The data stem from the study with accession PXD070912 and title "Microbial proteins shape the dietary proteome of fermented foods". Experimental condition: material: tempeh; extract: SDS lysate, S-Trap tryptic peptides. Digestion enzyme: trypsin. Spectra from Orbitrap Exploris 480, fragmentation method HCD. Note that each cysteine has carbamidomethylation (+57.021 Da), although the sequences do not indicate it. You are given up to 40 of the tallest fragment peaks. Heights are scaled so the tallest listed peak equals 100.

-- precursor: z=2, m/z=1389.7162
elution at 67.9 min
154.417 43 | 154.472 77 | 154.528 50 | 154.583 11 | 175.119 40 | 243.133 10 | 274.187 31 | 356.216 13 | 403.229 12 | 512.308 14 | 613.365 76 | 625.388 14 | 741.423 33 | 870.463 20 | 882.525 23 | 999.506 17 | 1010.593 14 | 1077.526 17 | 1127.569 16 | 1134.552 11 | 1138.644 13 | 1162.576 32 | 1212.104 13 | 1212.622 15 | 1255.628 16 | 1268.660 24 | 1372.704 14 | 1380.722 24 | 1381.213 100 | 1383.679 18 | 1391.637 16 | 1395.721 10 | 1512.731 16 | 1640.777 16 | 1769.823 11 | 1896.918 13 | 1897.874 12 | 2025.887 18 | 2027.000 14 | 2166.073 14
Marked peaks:
175.119 → y1
274.187 → y2
403.229 → y3
613.365 → y5
741.423 → y6
870.463 → y7
999.506 → y8
1127.569 → y9
1255.628 → y10
1383.679 → y11
1512.731 → y12
1640.777 → y13
1896.918 → y15
1077.526 → y17²⁺
1162.576 → y19²⁺
1212.104 → y20²⁺
1268.660 → y21²⁺
243.133 → b2
356.216 → b3
512.308 → b5
625.388 → b6
882.525 → b8
1010.593 → b9
1138.644 → b10
2166.073 → b18
1380.722 → precursor-H2O²⁺
1381.213 → precursor-NH3²⁺
Putative peptide: IELVGLKEQQQEQQQEEQPLEVR [confident]
Modified residues: none | Theoretical neutral mass: 2777.4196 Da | Precursor mass error: -0.6 ppm | Bonds covered: 19 of 22 | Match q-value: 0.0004 | Neutral mass: 2777.418 Da | Residues whose order the peaks leave open: I1-E2, K7-E8, P19-L20